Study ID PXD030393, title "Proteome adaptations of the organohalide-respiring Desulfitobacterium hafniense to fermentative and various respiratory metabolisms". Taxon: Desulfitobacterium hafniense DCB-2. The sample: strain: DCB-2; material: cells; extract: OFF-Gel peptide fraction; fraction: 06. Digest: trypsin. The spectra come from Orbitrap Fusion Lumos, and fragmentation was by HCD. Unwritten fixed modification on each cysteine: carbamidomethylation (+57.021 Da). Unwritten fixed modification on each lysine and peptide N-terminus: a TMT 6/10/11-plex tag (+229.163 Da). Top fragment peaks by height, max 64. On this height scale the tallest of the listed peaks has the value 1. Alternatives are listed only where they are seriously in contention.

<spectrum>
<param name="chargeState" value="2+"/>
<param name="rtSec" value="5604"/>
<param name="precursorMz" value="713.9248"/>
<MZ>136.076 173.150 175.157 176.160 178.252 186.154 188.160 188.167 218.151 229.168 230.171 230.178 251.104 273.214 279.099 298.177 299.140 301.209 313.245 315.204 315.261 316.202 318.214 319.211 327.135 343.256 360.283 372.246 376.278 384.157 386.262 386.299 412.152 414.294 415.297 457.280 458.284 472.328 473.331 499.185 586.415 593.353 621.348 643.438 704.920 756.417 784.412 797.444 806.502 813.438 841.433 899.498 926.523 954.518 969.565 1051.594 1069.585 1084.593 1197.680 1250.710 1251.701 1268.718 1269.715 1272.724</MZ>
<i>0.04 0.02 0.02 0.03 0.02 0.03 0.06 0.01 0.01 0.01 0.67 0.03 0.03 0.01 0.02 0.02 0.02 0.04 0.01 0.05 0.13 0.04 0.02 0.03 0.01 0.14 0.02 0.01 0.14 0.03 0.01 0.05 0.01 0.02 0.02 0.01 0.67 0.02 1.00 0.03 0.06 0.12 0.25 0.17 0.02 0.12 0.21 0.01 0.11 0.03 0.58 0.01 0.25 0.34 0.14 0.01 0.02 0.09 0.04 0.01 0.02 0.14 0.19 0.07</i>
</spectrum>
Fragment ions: 376.278 y1, 473.331 y2, 586.415 y3, 643.438 y4, 806.502 y5, 969.565 y6, 1084.593 y7, 343.256 b1, 458.284 b2, 621.348 b3, 784.412 b4, 841.433 b5, 954.518 b6, 315.261 a1, 593.353 a3, 756.417 a4, 813.438 a5, 926.523 a6, 704.920 precursor-H2O(2+), 251.104 internal DY-CO, 279.099 internal DY, 299.140 internal YY-CO, 327.135 internal YY, 384.157 internal YYG, 499.185 internal DYYG, 136.076 immonium Y, 230.171 whole tag
Top hit: LDYYGLPK
Conf.: high
Modifications: only the fixed ones | Calculated monoisotopic mass: 1425.8273 Da | Error: +5.4 ppm | Intensity explained: 82% | Cleavages seen: 7 of 7 | Protein match: Cobyrinic acid ac-diamide synthase (Dhaf_1984, B8FRA9) | Residues: 54-61 | Organism: Desulfitobacterium hafniense | Residues whose order the peaks leave open: none